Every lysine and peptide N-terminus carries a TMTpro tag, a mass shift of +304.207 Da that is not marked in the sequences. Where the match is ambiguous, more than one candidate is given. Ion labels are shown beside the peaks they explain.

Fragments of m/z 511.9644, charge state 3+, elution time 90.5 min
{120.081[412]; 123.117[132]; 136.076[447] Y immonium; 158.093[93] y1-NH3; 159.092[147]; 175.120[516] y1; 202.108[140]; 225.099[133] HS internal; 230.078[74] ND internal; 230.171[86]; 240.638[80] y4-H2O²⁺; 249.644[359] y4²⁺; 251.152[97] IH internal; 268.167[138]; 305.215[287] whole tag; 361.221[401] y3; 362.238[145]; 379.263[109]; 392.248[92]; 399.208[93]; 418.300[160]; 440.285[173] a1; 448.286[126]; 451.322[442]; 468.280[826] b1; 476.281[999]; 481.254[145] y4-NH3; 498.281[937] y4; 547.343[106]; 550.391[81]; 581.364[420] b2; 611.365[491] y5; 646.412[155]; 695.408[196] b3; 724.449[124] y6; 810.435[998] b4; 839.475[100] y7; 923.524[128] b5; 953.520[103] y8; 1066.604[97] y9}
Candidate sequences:
#1 YLNDLIHSVR [confident]
Precursor mass error: +5.1 ppm
Bonds covered: 8 of 9
Source protein: A-kinase anchor protein 10, mitochondrial (Akap10, O88845)
Precursor neutral mass: 1532.871 Da

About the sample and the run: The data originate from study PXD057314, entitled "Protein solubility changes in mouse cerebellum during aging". The sample derives from Mus musculus. The enzyme used for digestion was trypsin. Measured on Orbitrap Exploris 480 (HCD).